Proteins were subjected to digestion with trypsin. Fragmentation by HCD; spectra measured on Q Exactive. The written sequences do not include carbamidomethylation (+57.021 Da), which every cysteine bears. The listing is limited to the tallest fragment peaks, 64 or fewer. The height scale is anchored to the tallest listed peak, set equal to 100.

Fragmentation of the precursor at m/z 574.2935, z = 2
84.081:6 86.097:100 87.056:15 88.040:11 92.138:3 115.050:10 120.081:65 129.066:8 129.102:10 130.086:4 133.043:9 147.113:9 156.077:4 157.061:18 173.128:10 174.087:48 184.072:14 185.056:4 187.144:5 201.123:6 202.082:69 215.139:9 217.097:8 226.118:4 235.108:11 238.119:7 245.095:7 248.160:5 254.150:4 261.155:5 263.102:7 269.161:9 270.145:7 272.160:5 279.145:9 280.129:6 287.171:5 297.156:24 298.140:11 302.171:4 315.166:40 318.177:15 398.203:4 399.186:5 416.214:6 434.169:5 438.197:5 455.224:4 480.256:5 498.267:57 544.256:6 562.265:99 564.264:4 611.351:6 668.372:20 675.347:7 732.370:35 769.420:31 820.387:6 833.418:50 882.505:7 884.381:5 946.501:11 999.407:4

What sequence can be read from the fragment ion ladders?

Charge 2+ and m/z 574.2935 put the neutral mass of the precursor at 1146.572 Da.

From a start of water plus a proton (19.018), the y ions read from the C-terminal end:
y1 147.113: +128.095 = K
y? 261.155: +114.042 = perhaps N, or G + G
y? 318.177: +57.022 = G
y? 562.265: +244.088 = a gap (could be D + E, or M(+15.99) + P, in either order)
y? 675.347: +113.082 = L/I
y? 732.370: +57.023 = G
y? 833.418: +101.048 = T
y? 946.501: +113.083 = L/I
Step from the final y ion to the whole peptide (MH+): 201.08 = a gap (could be N + S, in either order)

Reading the b ions from the N-terminus, with a proton (1.007) as the start:
b2 202.082: +201.075 = a gap (could be N + S, in either order)
b3 315.166: +113.084 = L/I
b4 416.214: +101.048 = T

The steps fix [201.075 Da]LTGL[244.088 Da]G[114.042 Da]K, where a mass stands for residues that they leave open. Read L as L or I.

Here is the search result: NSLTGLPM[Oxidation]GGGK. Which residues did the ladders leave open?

- NS: calculated 201.075, observed 201.075
- PM[Oxidation]: calculated 244.088, observed 244.088
- GG: calculated 114.043, observed 114.042
Whole peptide: calculated 1146.570 Da, measured 1146.572.

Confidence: confident
Marked peaks: immonium K-NH3 84.081, immonium L/I 86.097, a1 87.056, int GG 115.050, y1-H2O 129.102, y1-NH3 130.086, y1 147.113, int SL-CO 173.128, a2 174.087, b2-H2O 184.072, b2-NH3 185.056, int LT-CO 187.144, int SL 201.123, b2 202.082, int LT 215.139, int PM[Oxidation] 245.095, int LTG-H2O 254.150, y3 261.155, int LTG 272.160, a3 287.171, b3-H2O 297.156, b3-NH3 298.140, int SLT 302.171, b3 315.166, y4 318.177, b4-H2O 398.203, b4-NH3 399.186, b4 416.214, b5-H2O 455.224, y6-CH4SO 498.267, y6 562.265, y7-CH4SO 611.351, y8-CH4SO 668.372, y7 675.347, y8 732.370, y9-CH4SO 769.420, y9 833.418, y10-CH4SO 882.505, y10 946.501